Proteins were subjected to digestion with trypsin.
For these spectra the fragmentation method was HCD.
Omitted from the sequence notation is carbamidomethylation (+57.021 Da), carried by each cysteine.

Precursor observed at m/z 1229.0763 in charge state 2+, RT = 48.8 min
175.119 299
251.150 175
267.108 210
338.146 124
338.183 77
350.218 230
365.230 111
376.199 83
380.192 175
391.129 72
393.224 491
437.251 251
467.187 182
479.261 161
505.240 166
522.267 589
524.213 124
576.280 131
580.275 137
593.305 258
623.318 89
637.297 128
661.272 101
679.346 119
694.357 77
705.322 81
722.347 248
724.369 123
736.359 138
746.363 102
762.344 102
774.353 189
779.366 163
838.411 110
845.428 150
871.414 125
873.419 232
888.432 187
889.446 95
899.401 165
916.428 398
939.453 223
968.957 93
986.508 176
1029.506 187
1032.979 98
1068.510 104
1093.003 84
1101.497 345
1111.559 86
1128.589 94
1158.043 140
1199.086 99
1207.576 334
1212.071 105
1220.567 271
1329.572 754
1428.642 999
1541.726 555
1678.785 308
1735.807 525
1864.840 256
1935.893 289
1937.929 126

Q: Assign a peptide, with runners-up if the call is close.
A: [+43.0058]-VLHEAEGHIVTCETNTGEVYR (99%)

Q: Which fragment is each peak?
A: y1 175.12 | internal LH 251.15 | internal HE 267.11 | internal HEA 338.15 | y2 338.18 | internal HIV 350.22 | a3 365.23 | internal LHE 380.19 | internal TCE 391.13 | b3 393.22 | y3 437.25 | internal HEAE 467.19 | b4 522.27 | b5 593.31 | y5 623.32 | a6 694.36 | b6 722.35 | y6 724.37 | b7 779.37 | y7 838.41 | a8 888.43 | b8 916.43 | y8 939.45 | b9 1029.51 | y19(2+) 1101.50 | b10 1128.59 | y20(2+) 1158.04 | parent-17(2+) 1220.57 | y11 1329.57 | y12 1428.64 | y13 1541.73 | y14 1678.79 | y15 1735.81 | y16 1864.84 | y17 1935.89

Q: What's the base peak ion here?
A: m/z: 1428.642 | Ion: y12 | Description: the last 12 residues (VTCETNTGEVYR), charge 1+

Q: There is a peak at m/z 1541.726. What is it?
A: m/z 1541.726 is identified as y13, representing the last 13 residues (IVTCETNTGEVYR), charge 1+.

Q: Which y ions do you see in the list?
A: y1, y2, y3, y5, y6, y7, y8, y11, y12, y13, y14, y15, y16, y17, y19 and y20.